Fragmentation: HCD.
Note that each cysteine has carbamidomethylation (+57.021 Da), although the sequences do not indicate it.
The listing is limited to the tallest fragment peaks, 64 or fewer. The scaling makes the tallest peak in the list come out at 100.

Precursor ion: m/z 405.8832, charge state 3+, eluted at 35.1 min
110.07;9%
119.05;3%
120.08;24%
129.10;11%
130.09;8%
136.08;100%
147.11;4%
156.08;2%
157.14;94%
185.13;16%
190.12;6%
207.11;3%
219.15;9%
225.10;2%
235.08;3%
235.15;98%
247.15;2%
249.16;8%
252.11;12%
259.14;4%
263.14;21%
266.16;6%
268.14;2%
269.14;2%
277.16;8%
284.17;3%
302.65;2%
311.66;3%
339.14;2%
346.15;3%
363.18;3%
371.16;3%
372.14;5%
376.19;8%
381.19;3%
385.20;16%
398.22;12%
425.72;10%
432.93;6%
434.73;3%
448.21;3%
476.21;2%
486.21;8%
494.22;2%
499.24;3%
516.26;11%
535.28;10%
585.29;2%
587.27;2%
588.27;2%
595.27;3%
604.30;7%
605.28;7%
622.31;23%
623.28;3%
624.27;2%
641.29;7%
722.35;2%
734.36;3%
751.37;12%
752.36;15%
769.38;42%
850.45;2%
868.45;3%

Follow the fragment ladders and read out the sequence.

At charge 3+, a precursor m/z of 405.8832 gives a neutral mass of 1214.628 Da.

Reading from the C-terminal end, the y series starts at water plus a proton (19.018):
y1 147.11: +128.09 = K
y2 284.17: +137.06 = H
y3 398.22: +114.05 = N
y4 535.28: +137.06 = H
y5 622.31: +87.03 = S
y6 769.38: +147.07 = F
y7 868.45: +99.07 = V
Gap between the last y ion and the whole peptide (MH+): 347.19 = an unassigned stretch

That gives [347.19 Da]VFSHNHK; these steps do not settle the rest.

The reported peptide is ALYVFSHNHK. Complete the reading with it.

ALY weighs 347.185, for the gap of 347.19.
Its calculated mass is 1214.620 Da, and the precursor gives 1214.628.

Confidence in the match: very strong, 99%
Identified fragments: 110.07 -> Imm-H, 120.08 -> Imm-F, 129.10 -> y1-H2O, 130.09 -> y1-NH3, 136.08 -> Imm-Y, 147.11 -> y1, 157.14 -> a2, 185.13 -> b2, 219.15 -> int VF-CO, 225.10 -> int SH, 235.15 -> int YV-CO, 247.15 -> int VF, 249.16 -> int LY-CO, 252.11 -> int HN, 263.14 -> int YV, 266.16 -> y2-H2O, 268.14 -> y4^2+, 277.16 -> int LY, 284.17 -> y2, 302.65 -> y5-H2O^2+, 311.66 -> y5^2+, 339.14 -> int SHN, 376.19 -> y6-H2O^2+, 381.19 -> y3-NH3, 385.20 -> y6^2+, 398.22 -> y3, 425.72 -> y7-H2O^2+, 434.73 -> y7^2+, 486.21 -> int FSHN, 516.26 -> y8^2+, 535.28 -> y4, 604.30 -> y5-H2O, 605.28 -> y5-NH3, 622.31 -> y5, 751.37 -> y6-H2O, 769.38 -> y6, 850.45 -> y7-H2O, 868.45 -> y7